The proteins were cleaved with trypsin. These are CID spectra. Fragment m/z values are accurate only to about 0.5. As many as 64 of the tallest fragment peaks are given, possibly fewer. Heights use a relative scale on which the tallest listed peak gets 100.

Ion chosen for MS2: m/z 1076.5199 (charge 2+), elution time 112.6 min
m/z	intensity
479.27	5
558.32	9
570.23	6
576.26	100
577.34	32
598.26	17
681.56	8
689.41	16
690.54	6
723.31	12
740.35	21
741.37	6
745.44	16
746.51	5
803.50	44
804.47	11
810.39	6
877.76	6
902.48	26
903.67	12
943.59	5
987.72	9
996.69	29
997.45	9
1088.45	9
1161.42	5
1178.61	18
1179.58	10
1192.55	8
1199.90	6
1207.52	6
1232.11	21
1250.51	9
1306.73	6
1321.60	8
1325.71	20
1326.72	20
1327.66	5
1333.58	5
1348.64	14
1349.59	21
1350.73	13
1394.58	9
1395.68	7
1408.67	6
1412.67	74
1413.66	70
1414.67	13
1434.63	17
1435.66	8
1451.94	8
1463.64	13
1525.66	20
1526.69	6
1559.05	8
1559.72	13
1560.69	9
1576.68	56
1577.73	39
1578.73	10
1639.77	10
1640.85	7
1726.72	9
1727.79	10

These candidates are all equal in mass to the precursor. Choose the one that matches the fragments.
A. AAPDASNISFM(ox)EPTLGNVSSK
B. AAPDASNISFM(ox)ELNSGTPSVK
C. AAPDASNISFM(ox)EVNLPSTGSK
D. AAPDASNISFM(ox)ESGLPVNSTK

C = AAPDASNISFM(ox)EVNLPSTGSK. The matched b and y ions number 9 for A, 9 for B, 16 for C and 10 for D.

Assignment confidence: confident, 99%
Peak identities:
- y5, 479.27
- y6-18, 558.32
- y6, 576.26
- y6 M+1, 577.34
- y7, 689.41
- y7 M+1, 690.54
- b8-17, 723.31
- b8, 740.35
- b8 M+1, 741.37
- y8, 803.50
- y8 M+1, 804.47
- b9-17, 810.39
- y9, 902.48
- y9 M+1, 903.67
- y19-18(2+), 996.69
- y11, 1178.61
- y11 M+1, 1179.58
- b12, 1250.51
- a13, 1321.60
- y12, 1325.71
- y12 M+1, 1326.72
- b13, 1349.59
- b13 M+1, 1350.73
- y13-18, 1394.58
- y13, 1412.67
- y13 M+1, 1413.66
- b14, 1463.64
- y14, 1525.66
- y14 M+1, 1526.69
- b15-17, 1559.72
- b15-17 M+1, 1560.69
- b15, 1576.68
- b15 M+1, 1577.73
- y15, 1639.77
- y15 M+1, 1640.85
- y16, 1726.72
- y16 M+1, 1727.79